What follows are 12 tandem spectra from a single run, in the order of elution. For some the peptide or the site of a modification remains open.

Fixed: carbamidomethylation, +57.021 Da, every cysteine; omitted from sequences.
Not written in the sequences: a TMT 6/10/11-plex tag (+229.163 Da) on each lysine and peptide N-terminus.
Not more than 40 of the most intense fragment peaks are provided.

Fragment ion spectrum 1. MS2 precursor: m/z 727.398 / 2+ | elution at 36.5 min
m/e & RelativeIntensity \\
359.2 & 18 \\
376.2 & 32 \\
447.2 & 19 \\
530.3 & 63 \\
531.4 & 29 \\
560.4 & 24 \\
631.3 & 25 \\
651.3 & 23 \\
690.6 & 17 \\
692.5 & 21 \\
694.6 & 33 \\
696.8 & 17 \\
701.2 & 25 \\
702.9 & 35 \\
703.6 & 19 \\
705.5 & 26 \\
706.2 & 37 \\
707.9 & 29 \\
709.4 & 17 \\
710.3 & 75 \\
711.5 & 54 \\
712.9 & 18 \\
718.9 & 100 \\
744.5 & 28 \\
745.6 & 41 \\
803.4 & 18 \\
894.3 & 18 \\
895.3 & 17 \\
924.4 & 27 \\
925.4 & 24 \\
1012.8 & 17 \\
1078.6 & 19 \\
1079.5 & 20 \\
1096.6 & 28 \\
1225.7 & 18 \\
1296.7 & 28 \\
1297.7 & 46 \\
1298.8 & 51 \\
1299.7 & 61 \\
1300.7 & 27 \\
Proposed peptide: DYSDITPGK
Match probability: 0.70
Identified fragments: {"b4": 710.3, "y3": 530.3, "y1": 376.2, "y3+i": 531.4, "y5": 744.5, "b6": 924.4, "y4": 631.3, "b8": 1078.6, "y1-NH3": 359.2}

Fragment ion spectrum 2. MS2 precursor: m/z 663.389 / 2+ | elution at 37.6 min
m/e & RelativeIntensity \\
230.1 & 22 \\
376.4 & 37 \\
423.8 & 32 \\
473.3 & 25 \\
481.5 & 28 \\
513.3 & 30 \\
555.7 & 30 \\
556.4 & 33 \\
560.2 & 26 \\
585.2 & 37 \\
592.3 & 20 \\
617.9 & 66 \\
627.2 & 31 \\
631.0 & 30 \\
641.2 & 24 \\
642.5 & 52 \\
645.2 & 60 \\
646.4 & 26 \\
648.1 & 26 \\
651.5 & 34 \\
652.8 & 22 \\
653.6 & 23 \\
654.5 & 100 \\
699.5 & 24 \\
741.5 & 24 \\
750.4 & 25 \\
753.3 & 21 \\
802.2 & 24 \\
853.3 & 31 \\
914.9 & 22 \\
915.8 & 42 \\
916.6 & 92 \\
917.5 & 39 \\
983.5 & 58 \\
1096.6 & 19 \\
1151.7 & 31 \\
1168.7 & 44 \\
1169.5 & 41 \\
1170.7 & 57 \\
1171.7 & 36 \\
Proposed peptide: IIENPNIQR
Match probability: 0.95
Modifications: only the fixed ones | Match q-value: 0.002
Identified fragments: {"parent-H2O^2": 654.5, "y8": 983.5, "b3": 585.2, "b8": 1151.7, "y5": 627.2, "y6": 741.5, "b4": 699.5}

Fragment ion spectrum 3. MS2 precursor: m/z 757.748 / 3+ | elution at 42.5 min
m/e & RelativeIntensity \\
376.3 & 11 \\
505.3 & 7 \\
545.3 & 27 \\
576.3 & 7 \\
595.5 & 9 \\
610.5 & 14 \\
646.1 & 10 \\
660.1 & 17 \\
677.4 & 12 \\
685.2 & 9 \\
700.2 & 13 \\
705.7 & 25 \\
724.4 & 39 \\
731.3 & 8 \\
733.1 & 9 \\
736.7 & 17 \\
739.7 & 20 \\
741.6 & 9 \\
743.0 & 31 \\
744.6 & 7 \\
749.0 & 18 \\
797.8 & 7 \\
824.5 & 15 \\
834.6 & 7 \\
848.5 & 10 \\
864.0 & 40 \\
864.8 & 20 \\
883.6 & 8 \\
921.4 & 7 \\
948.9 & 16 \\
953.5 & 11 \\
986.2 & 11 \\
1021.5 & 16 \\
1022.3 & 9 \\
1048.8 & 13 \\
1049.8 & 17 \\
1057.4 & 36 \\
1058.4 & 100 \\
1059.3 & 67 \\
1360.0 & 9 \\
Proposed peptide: AEDTSEKVEFTAEK
Match probability: 0.99
Modifications: only the fixed ones | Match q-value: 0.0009
Identified fragments: {"y11^2": 864.0, "b9^2": 724.4, "b3": 545.3, "y8^2": 705.7, "b8^2": 660.1, "b13^2": 948.9, "y5": 824.5, "b7^2": 610.5, "y4": 677.4, "y1": 376.3, "y6": 953.5, "y13^2": 986.2, "b11^2": 848.5, "b10^2": 797.8, "y12^2": 921.4, "y3": 576.3, "y2": 505.3, "a6": 834.6}

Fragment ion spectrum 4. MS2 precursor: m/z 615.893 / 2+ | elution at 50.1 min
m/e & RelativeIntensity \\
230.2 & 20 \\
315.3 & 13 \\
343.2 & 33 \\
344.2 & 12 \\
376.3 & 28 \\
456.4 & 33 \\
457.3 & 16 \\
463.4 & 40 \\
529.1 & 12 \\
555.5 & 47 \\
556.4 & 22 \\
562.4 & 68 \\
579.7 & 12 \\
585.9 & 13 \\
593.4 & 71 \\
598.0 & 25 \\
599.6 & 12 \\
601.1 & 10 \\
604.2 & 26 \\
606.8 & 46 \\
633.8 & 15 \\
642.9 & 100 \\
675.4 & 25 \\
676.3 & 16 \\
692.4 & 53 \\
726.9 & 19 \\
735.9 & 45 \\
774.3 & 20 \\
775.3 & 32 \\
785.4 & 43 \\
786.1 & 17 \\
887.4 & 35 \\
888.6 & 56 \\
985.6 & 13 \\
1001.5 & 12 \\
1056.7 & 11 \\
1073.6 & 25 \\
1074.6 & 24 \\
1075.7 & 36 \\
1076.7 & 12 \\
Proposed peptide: NLVLGEK
Match probability: 0.50
Next best: LNVPTTK, 0.45
Identified fragments under the best match: {"y3": 562.4, "parent-H2O^2": 606.8, "y6": 887.4, "y1": 376.3, "y4": 675.4, "y5": 774.3}

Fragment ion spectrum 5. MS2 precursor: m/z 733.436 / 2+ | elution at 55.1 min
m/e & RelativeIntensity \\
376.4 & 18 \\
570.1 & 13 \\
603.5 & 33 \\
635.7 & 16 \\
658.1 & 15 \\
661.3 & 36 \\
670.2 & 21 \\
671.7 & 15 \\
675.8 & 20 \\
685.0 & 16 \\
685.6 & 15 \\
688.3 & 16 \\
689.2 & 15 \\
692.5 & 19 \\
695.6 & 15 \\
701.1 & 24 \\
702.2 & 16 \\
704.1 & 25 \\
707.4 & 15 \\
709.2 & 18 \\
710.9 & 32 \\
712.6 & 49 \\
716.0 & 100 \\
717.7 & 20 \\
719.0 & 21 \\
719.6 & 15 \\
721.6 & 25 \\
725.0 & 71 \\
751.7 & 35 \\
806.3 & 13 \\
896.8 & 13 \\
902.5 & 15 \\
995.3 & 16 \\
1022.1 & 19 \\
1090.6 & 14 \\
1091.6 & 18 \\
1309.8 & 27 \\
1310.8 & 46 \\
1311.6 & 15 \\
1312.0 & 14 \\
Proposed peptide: ELYGIGVEK
Match probability: 0.90
Modifications: only the fixed ones | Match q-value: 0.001
Identified fragments: {"y4": 661.3, "b4": 692.5, "y1": 376.4, "b8": 1090.6}

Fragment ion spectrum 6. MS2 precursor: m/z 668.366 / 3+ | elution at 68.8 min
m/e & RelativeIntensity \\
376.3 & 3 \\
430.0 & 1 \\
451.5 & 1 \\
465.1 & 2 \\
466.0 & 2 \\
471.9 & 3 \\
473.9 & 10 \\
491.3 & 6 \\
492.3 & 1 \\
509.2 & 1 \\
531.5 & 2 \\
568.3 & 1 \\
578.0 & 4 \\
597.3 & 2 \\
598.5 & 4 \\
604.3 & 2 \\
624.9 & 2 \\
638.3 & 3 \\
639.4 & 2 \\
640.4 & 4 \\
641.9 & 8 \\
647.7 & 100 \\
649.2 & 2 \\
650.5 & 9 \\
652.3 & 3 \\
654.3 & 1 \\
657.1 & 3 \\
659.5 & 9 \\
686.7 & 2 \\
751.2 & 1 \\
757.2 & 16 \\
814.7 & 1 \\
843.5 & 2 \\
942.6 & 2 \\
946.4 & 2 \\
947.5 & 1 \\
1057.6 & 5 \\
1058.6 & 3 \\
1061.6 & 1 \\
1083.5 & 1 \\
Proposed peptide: VGASLADVDPMNIDK
Match probability: 0.90
Modifications: only the fixed ones | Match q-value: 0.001
Identified fragments: {"b13^2": 757.2, "y6^2": 473.9, "y2": 491.3, "b9": 1057.6, "b10^2": 578.0, "y9^2": 638.3, "b8^2": 471.9, "b9+i": 1058.6, "y1": 376.3, "y7^2": 531.5, "y3": 604.3, "b7": 843.5, "y2+i": 492.3, "y7": 1061.6}

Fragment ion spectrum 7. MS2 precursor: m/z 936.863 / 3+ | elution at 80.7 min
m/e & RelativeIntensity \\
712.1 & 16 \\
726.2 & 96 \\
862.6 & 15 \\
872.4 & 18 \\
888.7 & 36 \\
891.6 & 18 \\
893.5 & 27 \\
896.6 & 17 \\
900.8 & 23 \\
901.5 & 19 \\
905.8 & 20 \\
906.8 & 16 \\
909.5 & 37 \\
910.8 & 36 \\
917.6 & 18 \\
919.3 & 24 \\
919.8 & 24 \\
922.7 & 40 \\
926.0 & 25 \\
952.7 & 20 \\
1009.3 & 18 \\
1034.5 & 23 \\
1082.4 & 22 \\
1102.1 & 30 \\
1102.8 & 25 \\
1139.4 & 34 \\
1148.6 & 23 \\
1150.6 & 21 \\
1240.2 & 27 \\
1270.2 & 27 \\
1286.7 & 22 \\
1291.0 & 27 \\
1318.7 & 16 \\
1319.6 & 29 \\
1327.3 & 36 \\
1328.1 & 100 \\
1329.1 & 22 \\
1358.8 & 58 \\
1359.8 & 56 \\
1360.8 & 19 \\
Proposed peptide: TFEGNLTTKPINGAIFIFNPR
Match probability: 0.90
Modifications: only the fixed ones | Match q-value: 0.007
Identified fragments: {"b9^2": 726.2, "y12": 1358.8, "y12+i": 1359.8, "y14^2": 909.5, "y18^2": 1102.1, "y10": 1148.6, "y9": 1034.5, "b16^2": 1082.4, "b6": 891.6}

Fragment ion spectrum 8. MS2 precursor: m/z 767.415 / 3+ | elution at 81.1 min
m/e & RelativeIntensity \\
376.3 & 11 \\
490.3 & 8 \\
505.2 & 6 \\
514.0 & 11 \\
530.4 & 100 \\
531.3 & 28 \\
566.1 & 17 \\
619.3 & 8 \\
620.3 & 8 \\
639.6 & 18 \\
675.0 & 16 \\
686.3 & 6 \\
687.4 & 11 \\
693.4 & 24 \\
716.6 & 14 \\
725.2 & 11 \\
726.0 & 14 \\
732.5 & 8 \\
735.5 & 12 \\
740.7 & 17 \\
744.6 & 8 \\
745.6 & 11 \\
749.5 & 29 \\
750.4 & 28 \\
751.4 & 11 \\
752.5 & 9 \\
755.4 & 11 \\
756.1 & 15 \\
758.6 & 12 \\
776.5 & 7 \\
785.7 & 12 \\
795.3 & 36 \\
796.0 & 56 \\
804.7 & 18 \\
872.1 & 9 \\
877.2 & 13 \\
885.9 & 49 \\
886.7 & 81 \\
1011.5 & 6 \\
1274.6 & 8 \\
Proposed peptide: WSAISENLFATTGYPGK
Match probability: 0.90
Modifications: only the fixed ones | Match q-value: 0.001
Identified fragments: {"y3": 530.4, "b14^2": 885.9, "b13-H2O^2": 795.3, "y3+i": 531.3, "y4": 693.4, "b13^2": 804.7, "b9^2": 639.6, "b8^2": 566.1, "b10^2": 675.0, "b11-H2O^2": 716.6, "b14-H2O^2": 877.2, "y1": 376.3, "b4": 687.4, "b11^2": 725.2, "y5-H2O": 732.5}

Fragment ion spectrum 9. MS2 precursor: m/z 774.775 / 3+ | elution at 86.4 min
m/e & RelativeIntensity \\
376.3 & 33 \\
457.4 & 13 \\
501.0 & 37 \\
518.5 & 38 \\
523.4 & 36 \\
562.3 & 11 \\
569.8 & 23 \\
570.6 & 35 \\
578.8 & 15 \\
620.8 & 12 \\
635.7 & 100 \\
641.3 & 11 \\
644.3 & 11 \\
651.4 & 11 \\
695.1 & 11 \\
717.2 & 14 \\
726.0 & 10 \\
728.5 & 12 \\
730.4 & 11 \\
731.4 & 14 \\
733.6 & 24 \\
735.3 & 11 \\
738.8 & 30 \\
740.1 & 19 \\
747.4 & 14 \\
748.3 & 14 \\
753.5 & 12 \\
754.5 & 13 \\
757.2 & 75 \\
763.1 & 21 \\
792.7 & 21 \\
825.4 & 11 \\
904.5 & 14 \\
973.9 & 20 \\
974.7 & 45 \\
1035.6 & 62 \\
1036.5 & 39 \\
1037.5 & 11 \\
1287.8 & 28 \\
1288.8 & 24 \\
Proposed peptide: SPLCLLSSSLPLSSQFK
Match probability: 0.90
Modifications: only the fixed ones | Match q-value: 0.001
Identified fragments: {"b10-H2O^2": 635.7, "y7": 1035.6, "y7+i": 1036.5, "y7^2": 518.5, "b7^2": 501.0, "y2": 523.4, "y1": 376.3, "b10": 1287.8, "b10+i": 1288.8, "b16^2": 973.9, "b9-H2O^2": 578.8, "b6^2": 457.4, "y5": 825.4, "y3": 651.4, "b10^2": 644.3}

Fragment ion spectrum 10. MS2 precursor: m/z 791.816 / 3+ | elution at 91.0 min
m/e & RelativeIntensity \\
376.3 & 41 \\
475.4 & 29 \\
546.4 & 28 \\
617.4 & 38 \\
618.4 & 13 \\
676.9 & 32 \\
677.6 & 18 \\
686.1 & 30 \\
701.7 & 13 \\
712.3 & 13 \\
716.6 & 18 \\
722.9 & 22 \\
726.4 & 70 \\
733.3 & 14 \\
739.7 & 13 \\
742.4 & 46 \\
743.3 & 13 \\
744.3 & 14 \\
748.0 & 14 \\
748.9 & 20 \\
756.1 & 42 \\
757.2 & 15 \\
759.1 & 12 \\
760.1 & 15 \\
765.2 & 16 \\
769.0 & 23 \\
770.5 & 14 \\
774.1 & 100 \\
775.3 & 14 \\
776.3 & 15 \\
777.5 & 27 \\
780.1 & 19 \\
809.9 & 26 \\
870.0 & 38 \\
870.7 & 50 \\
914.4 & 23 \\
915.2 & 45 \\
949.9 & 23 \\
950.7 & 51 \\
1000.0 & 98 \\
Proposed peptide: LVLSDLLGSATALSSVAAVK
Match probability: 0.90
Modifications: only the fixed ones | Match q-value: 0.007
Identified fragments: {"b19^2": 1000.0, "b13^2": 742.4, "y1": 376.3, "y4": 617.4, "b16-H2O^2": 870.0, "b12-H2O^2": 676.9, "b12^2": 686.1, "y2": 475.4, "y3": 546.4, "y5": 716.6, "y4+i": 618.4}

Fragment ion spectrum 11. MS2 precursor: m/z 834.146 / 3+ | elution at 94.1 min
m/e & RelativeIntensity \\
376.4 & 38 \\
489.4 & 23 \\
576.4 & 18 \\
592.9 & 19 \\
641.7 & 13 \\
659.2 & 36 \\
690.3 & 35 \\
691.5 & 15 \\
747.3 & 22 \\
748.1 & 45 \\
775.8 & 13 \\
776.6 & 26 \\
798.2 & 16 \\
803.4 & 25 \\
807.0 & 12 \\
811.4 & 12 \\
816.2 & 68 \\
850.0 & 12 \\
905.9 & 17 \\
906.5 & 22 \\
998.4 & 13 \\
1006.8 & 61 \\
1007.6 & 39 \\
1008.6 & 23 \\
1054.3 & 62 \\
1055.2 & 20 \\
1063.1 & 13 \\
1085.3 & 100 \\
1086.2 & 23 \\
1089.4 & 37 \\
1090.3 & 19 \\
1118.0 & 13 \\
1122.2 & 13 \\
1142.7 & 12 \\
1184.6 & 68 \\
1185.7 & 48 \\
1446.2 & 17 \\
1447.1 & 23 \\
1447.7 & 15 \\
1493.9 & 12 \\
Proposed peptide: QLDPLCDIPLVGFINSLK
Match probability: 0.90
Modifications: only the fixed ones | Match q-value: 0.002
Identified fragments: {"b8": 1184.6, "b17-H2O^2": 1054.3, "b16^2": 1006.8, "b8+i": 1185.7, "y7": 1007.6, "y1": 376.4, "y10^2": 659.2, "y4": 690.3, "y5": 803.4, "y7+i": 1008.6, "y2": 489.4, "b11^2": 747.3, "b8^2": 592.9, "y3": 576.4, "b14^2": 905.9, "y4+i": 691.5, "b12^2": 775.8, "b9^2": 641.7, "b17^2 or y17-H2O^2": 1063.1, "b11": 1493.9}

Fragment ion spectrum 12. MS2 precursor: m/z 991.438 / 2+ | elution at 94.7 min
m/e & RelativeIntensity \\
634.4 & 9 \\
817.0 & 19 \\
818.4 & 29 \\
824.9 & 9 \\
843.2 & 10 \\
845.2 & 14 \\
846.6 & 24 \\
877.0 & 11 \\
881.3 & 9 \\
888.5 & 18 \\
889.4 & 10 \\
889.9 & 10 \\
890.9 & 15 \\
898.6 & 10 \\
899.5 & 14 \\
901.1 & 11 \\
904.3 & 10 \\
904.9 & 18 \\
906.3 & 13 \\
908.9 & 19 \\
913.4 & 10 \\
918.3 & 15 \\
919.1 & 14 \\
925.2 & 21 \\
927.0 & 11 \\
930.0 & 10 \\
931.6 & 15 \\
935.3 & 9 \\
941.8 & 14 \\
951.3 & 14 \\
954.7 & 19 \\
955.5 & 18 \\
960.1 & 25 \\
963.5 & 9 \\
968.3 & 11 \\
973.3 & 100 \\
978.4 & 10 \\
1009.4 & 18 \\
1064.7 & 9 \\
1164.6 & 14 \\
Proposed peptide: FAWAIDMTDEDYEF
Match probability: 0.90
Modifications: only the fixed ones | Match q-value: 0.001
Identified fragments: {"b5": 818.4, "y7": 918.3, "y9": 1164.6, "b7": 1064.7, "b3": 634.4}

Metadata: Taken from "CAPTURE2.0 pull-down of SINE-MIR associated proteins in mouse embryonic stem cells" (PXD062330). Sample organism: Mus musculus. The study asks which proteins associate with MIR (a SINE transposable element family) in mouse embryonic stem cells. Cell lines expressing biotinylated dCas9 with MIR-targeting sgRNAs were used for CAPTURE2.0 biotin pull-down, and the captured proteins were quantified by TMT-labelled mass spectrometry, with the conditions multiplexed in one run. CAPTURE2.0 biotin pull-down eluates digested on S-Trap micro columns, TMTsixplex labelled and pooled; nanoLC on ACQUITY BEH C18 column coupled to Orbitrap Eclipse Tribrid, LC-MS/MS. Recorded for this sample: strain: embryonic stem cells; material: cells; extract: CAPTURE2.0 biotin pull-down (biotinylated dCas9 with MIR-targeting sgRNAs). Proteolysis: trypsin. Instrument = Orbitrap Eclipse; fragmentation = CID. Fragment m/z values are accurate only to about 0.5.